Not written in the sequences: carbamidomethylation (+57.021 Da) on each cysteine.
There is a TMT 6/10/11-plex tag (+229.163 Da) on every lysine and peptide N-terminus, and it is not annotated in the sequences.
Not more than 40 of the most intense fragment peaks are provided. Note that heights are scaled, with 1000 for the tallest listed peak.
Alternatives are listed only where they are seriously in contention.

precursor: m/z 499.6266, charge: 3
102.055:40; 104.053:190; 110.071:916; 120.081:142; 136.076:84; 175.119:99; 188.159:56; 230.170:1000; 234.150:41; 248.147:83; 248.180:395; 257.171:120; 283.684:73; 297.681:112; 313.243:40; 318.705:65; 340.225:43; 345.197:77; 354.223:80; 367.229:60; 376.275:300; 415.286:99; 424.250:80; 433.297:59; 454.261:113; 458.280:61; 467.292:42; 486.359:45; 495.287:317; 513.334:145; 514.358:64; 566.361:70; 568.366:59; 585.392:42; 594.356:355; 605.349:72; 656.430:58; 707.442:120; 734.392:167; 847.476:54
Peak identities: 230.170 -> cleaved tag; 110.071 -> H immonium; 376.275 -> y1+; 734.392 -> b4+; 513.334 -> y2+; 120.081 -> F immonium; 257.171 -> y2++; 345.197 -> b1+; 605.349 -> b3+; 458.280 -> b2+; 847.476 -> b5+; 102.055 -> E immonium
Candidate: DLFELHHK
Probability correct: 0.99
Close rivals: none found
Modified residues: only the fixed ones
Chemical formula: C64[13C]8H111N15[15N]2O17
Error: +1.8 ppm
Share of listed intensity explained: 51%
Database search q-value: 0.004
Source protein: Secretagogin (SCGN, A0A669DR88)

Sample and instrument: The specimen is from Oreochromis niloticus niloticus. Nile tilapia were infected with a virulent Streptococcus agalactiae strain (HN016) or its attenuated passage-derived strain (YM001), alongside uninfected controls, to study how the pathogen causes acute meningitis. Host tissues were analysed by TMT-labelled quantitative proteomics with high-pH peptide fractionation. Sample details: fraction: 10. Digestion was done with trypsin. Tandem mass spectra were obtained on Q Exactive by means of HCD fragmentation.